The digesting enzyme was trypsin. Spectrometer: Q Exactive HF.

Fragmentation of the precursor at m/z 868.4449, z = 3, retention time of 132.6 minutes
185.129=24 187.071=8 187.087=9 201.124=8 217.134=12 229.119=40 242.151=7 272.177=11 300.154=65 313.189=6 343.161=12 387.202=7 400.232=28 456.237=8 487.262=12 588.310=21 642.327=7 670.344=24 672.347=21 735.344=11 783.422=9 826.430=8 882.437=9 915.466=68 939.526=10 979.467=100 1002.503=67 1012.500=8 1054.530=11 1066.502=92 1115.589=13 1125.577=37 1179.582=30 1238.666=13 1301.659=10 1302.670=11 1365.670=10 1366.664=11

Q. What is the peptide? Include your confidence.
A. LDALQELGVDAIWLSPFM(ox)TSPQR
Confidence in the match: near certain, 99%

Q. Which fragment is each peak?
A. 185.129 [int(AL)], 187.071 [int(DA)], 201.124 [a2], 229.119 [b2], 242.151 [int(LQ)], 300.154 [b3], 313.189 [int(ALQ)], 343.161 [int(GVDA)], 387.202 [int(WLS)], 400.232 [y3], 487.262 [y4], 588.310 [y5], 670.344 [b6], 735.344 [y6], 783.422 [b7], 882.437 [y15²⁺], 915.466 [y8-CH4SO], 939.526 [b9], 979.467 [y8], 1002.503 [y9-CH4SO], 1054.530 [b10], 1066.502 [y9], 1115.589 [y10-CH4SO], 1125.577 [b11], 1179.582 [y10], 1238.666 [b12], 1301.659 [y11-CH4SO], 1302.670 [y11-CH4SO iso1], 1365.670 [y11], 1366.664 [y11 iso1]

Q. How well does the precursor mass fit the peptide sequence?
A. That is an error of +1.1 ppm, since the calculated m/z is 868.4440.

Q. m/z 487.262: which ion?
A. At m/z 487.262 the ion is y4, which denotes the last 4 residues (SPQR), charge 1+.

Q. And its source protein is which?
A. Glycoside hydrolase family 13 protein (F6W70_11525, A0AAD3ZY46, Microbacterium maritypicum), residues 46 to 68 (not unique: other genes encoding it, 2).

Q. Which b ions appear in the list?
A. b2, b3, b6, b7, b9, b10, b11 and b12.